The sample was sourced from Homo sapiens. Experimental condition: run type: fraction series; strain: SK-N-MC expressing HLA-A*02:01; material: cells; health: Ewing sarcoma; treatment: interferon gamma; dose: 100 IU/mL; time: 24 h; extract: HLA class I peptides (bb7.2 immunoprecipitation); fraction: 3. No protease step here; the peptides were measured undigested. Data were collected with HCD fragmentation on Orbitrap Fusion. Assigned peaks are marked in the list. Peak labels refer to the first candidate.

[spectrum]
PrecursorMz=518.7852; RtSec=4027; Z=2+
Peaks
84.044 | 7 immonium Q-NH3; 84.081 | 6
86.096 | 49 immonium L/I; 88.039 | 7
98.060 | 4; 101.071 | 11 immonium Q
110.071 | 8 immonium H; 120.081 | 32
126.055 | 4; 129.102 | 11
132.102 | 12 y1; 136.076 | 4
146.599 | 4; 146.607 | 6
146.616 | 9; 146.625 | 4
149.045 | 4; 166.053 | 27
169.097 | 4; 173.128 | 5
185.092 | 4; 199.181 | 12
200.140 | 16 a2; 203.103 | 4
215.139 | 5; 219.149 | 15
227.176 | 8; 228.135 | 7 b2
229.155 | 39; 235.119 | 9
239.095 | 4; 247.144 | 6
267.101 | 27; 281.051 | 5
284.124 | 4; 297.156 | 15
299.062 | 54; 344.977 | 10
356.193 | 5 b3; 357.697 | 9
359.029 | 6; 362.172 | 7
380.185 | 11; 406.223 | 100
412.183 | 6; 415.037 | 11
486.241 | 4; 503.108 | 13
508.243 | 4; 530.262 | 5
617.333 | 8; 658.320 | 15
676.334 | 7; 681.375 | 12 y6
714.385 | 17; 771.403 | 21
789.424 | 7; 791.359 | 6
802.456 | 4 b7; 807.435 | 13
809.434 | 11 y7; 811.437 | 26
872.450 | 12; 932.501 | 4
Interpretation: NLQPHIVCI, probable
Bonds covered: 4 of 8
Source protein: Protein polybromo-1 (PBRM1, Q86U86)
Location: 972-980
Organism: Homo sapiens
Measured neutral mass: 1035.556 Da
Order taken from the database: N1-L2, P4-V7
Probable second peptide in the scan: FVDPAQITM(ox)/2 at m/z 519.25, with y1 166.053, b2 247.144, y2 267.101, b3 362.172, y3 380.185, y4 508.243, b5 530.262, b6 658.320, y6 676.334, b7 771.403, y7 791.359, b8 872.450